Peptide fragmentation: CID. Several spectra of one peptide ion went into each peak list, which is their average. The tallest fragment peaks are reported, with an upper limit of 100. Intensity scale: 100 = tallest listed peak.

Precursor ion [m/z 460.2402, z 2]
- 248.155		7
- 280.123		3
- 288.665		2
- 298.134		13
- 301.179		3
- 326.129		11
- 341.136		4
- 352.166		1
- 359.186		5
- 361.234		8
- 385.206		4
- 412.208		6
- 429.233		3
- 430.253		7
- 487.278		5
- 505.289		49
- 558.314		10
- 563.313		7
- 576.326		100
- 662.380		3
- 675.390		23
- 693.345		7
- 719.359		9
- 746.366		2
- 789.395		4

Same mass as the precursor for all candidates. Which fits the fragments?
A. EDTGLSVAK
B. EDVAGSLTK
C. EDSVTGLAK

EDVAGSLTK, labeled B. Compare the matched b and y ions: 1 for A, 6 for B and 1 for C.

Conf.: 0.99
What each peak is: y6 at 576.326, y5 at 505.289, y7 at 675.390, b3-H2O at 326.129, y6-H2O at 558.314, y3 at 361.234, y2 at 248.155, y4-H2O at 430.253, y5-H2O at 487.278, internal GSLT at 359.186, y6++ at 288.665